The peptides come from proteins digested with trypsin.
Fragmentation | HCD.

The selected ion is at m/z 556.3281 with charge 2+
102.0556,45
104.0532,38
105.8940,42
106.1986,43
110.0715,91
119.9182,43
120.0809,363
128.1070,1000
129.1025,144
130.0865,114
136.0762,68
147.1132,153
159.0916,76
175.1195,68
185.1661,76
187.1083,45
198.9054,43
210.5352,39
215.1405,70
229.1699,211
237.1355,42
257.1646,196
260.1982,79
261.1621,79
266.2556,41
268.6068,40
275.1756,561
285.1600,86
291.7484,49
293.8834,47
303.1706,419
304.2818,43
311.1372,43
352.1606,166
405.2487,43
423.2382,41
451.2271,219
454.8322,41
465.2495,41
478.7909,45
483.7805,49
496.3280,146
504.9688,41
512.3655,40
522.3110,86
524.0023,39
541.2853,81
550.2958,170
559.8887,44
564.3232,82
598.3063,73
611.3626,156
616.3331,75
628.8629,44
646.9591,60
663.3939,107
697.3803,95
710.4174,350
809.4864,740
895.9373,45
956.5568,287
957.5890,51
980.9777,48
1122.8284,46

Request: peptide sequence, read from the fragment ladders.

Since the precursor at m/z 556.3281 has charge 2+, its neutral mass is 1110.642 Da.

y ladder as read from the C-terminus, with water plus a proton (19.018) as the base:
y1 147.1132: +128.0954 = K
y2 260.1982: +113.0850 = L/I
y4 496.3280: +236.1298 = a gap, perhaps H + V
y5 611.3626: +115.0346 = D
y6 710.4174: +99.0548 = V
y7 809.4864: +99.0690 = V
y8 956.5568: +147.0704 = F
Taking the last y ion from MH+ leaves 155.09 = L/I with the terminal +42.01

b ladder, starting at 1.007 for a proton, read from the N-terminus:
b(n) 303.1706: +302.1633 = residues not identified by this step
b(n) 616.3331: +313.1625 = residues not identified by this step

These singly charged ions give only part of the sequence: (ac)-LFVVD(236.1298 Da)LK. Mass does not tell L from I, so L stands for either.

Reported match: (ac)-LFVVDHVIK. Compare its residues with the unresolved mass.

HV accounts for the 236.1298 gap (calc. 236.127).
Total: 1110.644 Da calculated, 1110.642 Da from the precursor.

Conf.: 99%
Assigned peaks:
H immonium 110.0715
F immonium 120.0809
a1 128.1070
y1-H2O 129.1025
y1-NH3 130.0865
y1 147.1132
int. HV 237.1355
y2 260.1982
a2 275.1756
b2-H2O 285.1600
b2 303.1706
int. VDH 352.1606
y7 2+ 405.2487
int. DHVI 465.2495
y8 2+ 478.7909
y4 496.3280
y5 611.3626
b5 616.3331
y6 710.4174
y7 809.4864
y8 956.5568